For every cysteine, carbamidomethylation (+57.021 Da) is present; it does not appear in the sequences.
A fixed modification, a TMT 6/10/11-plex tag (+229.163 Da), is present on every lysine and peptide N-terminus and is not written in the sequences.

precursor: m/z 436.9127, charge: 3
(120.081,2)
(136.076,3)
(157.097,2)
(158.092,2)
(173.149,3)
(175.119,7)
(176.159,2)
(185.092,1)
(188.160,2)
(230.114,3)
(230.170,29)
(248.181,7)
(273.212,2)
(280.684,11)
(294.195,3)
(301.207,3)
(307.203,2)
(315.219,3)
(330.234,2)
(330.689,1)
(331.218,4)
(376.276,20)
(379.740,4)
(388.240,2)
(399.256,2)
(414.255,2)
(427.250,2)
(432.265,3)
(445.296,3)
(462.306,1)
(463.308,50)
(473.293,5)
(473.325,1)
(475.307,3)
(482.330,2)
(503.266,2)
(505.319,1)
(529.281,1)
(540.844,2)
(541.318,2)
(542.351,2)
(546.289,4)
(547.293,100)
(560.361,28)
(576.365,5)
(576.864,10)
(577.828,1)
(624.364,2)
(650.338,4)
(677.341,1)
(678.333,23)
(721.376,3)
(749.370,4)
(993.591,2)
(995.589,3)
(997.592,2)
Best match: TTDMAPSK
Probability: 0.99
Theoretical neutral mass: 1307.7161 Da
Precursor error: +0.1 ppm
Share of listed intensity explained: 73%
Cleavages seen: 7 of 7
Taxon: Homo sapiens
Measured neutral mass: 1307.716 Da
Fragment assignments:
376.276: y1 +K
463.308: y2 +S
560.361: y3 +P
280.684: y3^2+
331.218: b1 +T
432.265: b2 +T
547.293: b3 +D
678.333: b4 +M
749.370: b5 +A
445.296: y2-H2O
542.351: y3-H2O
414.255: b2-H2O
529.281: b3-H2O
650.338: a4
721.376: a5
157.097: internal-PS-CO
185.092: internal-PS
230.170: cleaved tag

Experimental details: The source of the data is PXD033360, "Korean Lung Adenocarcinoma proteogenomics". The analysed material came from Homo sapiens. Sample conditions: material: lung tissue; clinical group: never-smoker lung adenocarcinoma without EGFR or ALK alteration; extract: tryptic peptides, high-pH reversed-phase fraction, global proteome; fraction: 15. Proteins were subjected to digestion with trypsin. Setup: Q Exactive, HCD.